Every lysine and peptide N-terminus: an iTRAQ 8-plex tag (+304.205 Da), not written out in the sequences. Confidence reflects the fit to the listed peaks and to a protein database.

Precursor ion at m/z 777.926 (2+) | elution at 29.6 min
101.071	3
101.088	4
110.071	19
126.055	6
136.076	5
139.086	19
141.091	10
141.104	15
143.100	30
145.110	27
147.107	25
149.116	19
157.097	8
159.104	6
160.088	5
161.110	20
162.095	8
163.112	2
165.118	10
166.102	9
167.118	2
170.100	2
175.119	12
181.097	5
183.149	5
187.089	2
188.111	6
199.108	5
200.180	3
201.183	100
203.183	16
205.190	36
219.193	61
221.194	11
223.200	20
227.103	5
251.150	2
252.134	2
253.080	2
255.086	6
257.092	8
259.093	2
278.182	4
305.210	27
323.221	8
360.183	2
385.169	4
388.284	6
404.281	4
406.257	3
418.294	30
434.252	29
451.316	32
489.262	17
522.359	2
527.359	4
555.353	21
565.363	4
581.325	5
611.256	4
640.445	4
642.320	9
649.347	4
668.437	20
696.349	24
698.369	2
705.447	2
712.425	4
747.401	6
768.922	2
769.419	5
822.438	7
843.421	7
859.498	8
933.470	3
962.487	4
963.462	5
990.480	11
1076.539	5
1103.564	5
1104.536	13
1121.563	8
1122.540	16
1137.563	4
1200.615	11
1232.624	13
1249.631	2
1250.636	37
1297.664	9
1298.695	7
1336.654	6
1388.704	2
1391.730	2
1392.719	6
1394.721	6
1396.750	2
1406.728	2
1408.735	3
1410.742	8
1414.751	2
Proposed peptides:
#1 EFDFFNK - fairly confident, 90%
PTMs: only the fixed ones; Molecular formula: C60[13C]14H107N15[15N]2O19; Monoisotopic mass: 1553.8340 Da; Matched intensity: 18%; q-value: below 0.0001
Peak assignments: y1 (451.316) | b1 (434.252) | cleaved tag (305.210) | b3 (696.349) | b6 (1104.536) | b5 (990.480) | y4 (859.498) | b4 (843.421) | parent-NH3++ (769.419) | b2 (581.325) | y6-H2O (1103.564) | a6 (1076.539) | y2 (565.363) | a5 (962.487) | y3 (712.425) | a1 (406.257) | parent-H2O++ (768.922)

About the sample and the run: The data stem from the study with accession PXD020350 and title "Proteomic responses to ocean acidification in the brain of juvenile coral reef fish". Species: Acanthochromis polyacanthus. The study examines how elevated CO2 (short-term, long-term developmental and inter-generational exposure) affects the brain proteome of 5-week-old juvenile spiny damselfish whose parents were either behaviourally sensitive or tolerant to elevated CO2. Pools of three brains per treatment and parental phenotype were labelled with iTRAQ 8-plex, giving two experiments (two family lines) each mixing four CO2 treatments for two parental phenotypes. Sample details: material: whole brain; time: juvenile, 5 weeks old; extract: protein, tryptic peptides, SCX fractionated; mixed channels: control and elevated CO2 (short-term, long-term, inter-generational) for sensitive and tolerant parental phenotypes. Proteins were proteolysed with trypsin. Measurements were performed with Q Exactive HF as the instrument.